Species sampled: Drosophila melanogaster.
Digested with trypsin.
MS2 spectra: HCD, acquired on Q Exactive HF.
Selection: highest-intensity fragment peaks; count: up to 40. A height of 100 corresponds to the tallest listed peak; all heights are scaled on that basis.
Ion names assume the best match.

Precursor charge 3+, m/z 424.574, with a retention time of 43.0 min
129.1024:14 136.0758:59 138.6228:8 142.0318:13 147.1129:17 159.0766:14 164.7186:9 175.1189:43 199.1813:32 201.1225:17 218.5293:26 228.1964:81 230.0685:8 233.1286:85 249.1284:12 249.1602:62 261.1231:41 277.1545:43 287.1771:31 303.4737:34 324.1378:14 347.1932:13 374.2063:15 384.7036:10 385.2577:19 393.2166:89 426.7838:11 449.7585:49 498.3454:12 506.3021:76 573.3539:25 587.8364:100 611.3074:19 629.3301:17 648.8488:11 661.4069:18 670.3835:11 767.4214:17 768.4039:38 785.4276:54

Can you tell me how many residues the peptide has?
10 residues long.

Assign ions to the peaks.
587.8364 = y9++, 393.2166 = y6++, 233.1286 = a2+, 506.3021 = y8++, 249.1602 = internal YI-CO, 136.0758 = imm Y, 785.4276 = y6+, 449.7585 = y7++, 175.1189 = y1+, 277.1545 = internal YI, 261.1231 = b2+, 768.4039 = y6-NH3+, 287.1771 = y4++, 767.4214 = y6-H2O+, 374.2063 = b3+, 384.7036 = y6-NH3++

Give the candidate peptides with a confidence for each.
  PYILPDELRR (very high, 99%)